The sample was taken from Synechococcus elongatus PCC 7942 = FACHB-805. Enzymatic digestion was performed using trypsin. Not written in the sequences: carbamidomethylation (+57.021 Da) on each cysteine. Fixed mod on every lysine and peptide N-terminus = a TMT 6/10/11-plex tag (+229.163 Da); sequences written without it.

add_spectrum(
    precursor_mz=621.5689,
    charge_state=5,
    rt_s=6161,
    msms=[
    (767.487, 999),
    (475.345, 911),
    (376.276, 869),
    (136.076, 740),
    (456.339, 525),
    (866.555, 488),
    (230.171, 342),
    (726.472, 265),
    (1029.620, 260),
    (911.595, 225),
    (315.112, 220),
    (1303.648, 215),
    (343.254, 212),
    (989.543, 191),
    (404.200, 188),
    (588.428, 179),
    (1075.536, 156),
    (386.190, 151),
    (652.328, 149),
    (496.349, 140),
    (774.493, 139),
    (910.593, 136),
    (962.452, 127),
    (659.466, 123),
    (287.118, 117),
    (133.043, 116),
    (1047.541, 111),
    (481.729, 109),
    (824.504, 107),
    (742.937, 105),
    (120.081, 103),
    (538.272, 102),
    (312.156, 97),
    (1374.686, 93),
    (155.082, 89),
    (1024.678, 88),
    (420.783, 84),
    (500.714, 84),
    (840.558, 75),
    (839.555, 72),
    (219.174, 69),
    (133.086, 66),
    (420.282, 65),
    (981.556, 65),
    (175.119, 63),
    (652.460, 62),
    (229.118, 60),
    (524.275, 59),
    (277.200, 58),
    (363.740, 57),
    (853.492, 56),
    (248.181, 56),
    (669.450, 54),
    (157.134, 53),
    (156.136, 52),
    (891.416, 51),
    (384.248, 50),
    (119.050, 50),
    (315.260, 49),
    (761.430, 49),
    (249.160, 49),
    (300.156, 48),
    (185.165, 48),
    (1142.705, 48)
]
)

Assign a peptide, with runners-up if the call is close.
LLPVDVYIPGCPPRPEAIIDAIVK 0.99

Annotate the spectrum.
  133.04 imm C(cam)
  136.08 imm Y
  155.08 internal-PG
  229.12 internal-ID
  230.17 whole tag
  300.16 internal-IDA
  312.16 internal-PVD
  315.11 internal-PGC
  315.26 a1
  343.25 b1
  376.28 y1
  456.34 b2
  475.35 y2
  588.43 y3
  652.46 b4
  659.47 y4
  767.49 b5
  774.49 y5
  824.50 y13++
  866.56 b6
  981.56 y16++
  1029.62 b7
  1142.71 b8

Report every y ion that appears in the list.
y1, y2, y3, y4, y5, y13 and y16.

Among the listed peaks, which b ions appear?
b1, b2, b4, b5, b6, b7 and b8.